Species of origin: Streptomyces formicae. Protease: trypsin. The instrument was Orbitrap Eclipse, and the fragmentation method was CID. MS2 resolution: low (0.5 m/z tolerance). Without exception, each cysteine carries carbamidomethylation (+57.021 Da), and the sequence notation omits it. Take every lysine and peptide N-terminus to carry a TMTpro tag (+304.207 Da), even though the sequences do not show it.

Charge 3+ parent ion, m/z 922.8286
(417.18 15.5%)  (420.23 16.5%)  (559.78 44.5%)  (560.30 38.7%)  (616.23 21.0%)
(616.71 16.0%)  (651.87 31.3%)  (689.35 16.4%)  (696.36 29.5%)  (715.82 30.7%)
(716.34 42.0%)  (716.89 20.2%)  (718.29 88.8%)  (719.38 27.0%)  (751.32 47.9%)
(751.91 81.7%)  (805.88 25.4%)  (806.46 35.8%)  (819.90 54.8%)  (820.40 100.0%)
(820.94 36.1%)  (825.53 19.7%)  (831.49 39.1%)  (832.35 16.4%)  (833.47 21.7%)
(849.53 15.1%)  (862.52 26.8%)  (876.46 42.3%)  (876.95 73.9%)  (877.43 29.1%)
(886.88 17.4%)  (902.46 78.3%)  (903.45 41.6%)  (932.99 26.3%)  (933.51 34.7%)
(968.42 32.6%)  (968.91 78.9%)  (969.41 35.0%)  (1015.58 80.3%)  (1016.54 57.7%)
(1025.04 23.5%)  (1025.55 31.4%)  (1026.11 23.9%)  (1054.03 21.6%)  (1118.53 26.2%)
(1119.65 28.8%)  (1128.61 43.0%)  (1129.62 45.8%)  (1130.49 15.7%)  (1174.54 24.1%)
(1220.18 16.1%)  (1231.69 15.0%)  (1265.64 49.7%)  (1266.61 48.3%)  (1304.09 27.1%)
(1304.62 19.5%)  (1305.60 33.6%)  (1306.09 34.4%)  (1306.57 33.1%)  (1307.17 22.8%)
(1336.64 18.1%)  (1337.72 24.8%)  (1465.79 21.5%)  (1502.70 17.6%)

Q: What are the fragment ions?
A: y7 at 718.29; y8 +L at 831.49; y9 +A at 902.46; y10 +L at 1015.58; y11 +L at 1128.61; y12 +H at 1265.64; y13 +A at 1336.64; y22++ at 1174.54; b1 +D at 420.23; b3 +YI at 696.36; b4 +H at 833.47; b4++ at 417.18; b7 +VAD at 1118.53; b7++ at 559.78; b8 +L at 1231.69; b9++ +A at 651.87; b10++ +Q at 716.34; b11++ +A at 751.32; b12++ +H at 820.40; b13++ +L at 876.95; b14++ +L at 933.51; b15++ +A at 968.91; b16++ +L at 1025.55; b17++ +G at 1054.03; y7 isotope at 719.38; y8 isotope at 832.35; y9 isotope at 903.45; y10 isotope at 1016.54; y12 isotope at 1266.61

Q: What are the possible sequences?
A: DYIHVADLAQAHLLALGACTPGR
Match probability: 99%